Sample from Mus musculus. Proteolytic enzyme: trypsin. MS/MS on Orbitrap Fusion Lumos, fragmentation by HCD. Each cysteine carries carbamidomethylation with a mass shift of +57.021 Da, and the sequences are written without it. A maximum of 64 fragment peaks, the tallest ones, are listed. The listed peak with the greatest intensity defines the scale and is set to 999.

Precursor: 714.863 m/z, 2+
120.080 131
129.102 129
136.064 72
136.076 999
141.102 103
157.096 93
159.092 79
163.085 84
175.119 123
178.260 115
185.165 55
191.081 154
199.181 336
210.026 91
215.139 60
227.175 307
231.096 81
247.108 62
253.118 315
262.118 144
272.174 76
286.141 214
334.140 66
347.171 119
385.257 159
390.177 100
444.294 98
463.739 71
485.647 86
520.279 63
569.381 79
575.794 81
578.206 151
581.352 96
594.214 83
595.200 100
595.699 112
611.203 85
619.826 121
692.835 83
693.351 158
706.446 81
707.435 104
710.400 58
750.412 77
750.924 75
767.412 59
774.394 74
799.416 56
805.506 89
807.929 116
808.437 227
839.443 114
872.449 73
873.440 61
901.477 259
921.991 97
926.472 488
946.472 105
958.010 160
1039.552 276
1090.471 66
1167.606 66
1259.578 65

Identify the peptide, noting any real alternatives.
{"[Carbamyl]-FAQLSEEHGIVR": "85%"}

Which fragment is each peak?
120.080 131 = F immonium
129.102 129 = ?
136.064 72 = ?
136.076 999 = ?
141.102 103 = ?
157.096 93 = ?
159.092 79 = ?
163.085 84 = a1
175.119 123 = y1
178.260 115 = ?
185.165 55 = ?
191.081 154 = b1
199.181 336 = ?
210.026 91 = ?
215.139 60 = ?
227.175 307 = ?
231.096 81 = ?
247.108 62 = ?
253.118 315 = ?
262.118 144 = b2
272.174 76 = ?
286.141 214 = ?
334.140 66 = ?
347.171 119 = ?
385.257 159 = ?
390.177 100 = b3
444.294 98 = y4
463.739 71 = y8^2+
485.647 86 = ?
520.279 63 = y9^2+
569.381 79 = ?
575.794 81 = y10-NH3^2+
578.206 151 = ?
581.352 96 = y5
594.214 83 = ?
595.200 100 = ?
595.699 112 = ?
611.203 85 = ?
619.826 121 = y11^2+
692.835 83 = ?
693.351 158 = ?
706.446 81 = ?
707.435 104 = ?
710.400 58 = y6
750.412 77 = ?
750.924 75 = ?
767.412 59 = ?
774.394 74 = ?
799.416 56 = ?
805.506 89 = ?
807.929 116 = ?
808.437 227 = ?
839.443 114 = y7
872.449 73 = ?
873.440 61 = ?
901.477 259 = ?
921.991 97 = ?
926.472 488 = y8
946.472 105 = ?
958.010 160 = ?
1039.552 276 = y9
1090.471 66 = ?
1167.606 66 = y10
1259.578 65 = ?

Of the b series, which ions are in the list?
b1, b2 and b3.